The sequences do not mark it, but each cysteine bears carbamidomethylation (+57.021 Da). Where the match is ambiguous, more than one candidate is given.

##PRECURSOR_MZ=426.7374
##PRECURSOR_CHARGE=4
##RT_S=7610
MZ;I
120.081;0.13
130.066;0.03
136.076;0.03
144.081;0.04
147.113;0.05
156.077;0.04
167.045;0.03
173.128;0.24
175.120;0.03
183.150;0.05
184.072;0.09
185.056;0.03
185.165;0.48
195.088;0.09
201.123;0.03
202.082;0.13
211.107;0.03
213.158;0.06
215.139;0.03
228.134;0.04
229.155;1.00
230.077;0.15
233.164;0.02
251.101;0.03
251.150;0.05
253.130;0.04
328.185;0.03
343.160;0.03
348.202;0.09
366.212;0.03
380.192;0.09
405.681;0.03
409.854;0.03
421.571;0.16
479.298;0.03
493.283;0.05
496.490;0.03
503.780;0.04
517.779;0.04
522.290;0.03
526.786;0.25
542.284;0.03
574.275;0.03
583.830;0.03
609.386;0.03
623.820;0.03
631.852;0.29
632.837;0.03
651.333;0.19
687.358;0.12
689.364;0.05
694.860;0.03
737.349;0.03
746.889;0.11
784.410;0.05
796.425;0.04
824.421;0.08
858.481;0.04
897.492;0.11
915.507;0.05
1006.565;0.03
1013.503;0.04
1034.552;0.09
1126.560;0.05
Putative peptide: VINDPIHGHIELHPL
How sure: high, 99%
Theoretical neutral mass: 1702.9155 Da | Precursor mass error: +2.9 ppm | Explained intensity: 61% | Backbone bonds with an ion: 9 of 14 | Protein match: Deoxynucleoside triphosphate triphosphohydrolase SAMHD1 (SAMHD1, Q9Y3Z3) | Protein positions: 117-131 | Taxon: Homo sapiens
Peak labels:
a2+: 185.165
internal HG: 195.088
internal ND-CO: 202.082
b2+: 213.158
internal IN: 228.134
y2+: 229.155
internal ND: 230.077
internal IH: 251.150
internal IND: 343.160
y3-H2O+: 348.202
y3+: 366.212
internal HIE: 380.192
y11+++: 421.571
y4+: 479.298
y9-H2O++: 517.779
y9++: 526.786
internal PIHGH: 542.284
y11++: 631.852
y12++: 689.364
y7+: 858.481
y8-H2O+: 897.492
y8+: 915.507
y9-H2O+: 1034.552

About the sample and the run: In terms of species, the sample is from Homo sapiens. Conditions of this sample: material: peripheral blood mononuclear cell nuclear extract; treatment: none (nuclear proteome); extract: nuclear extract, FASP digest; method: label-free, SAX fractionation; fraction: SAX pH 5. Spectra were acquired by HCD fragmentation.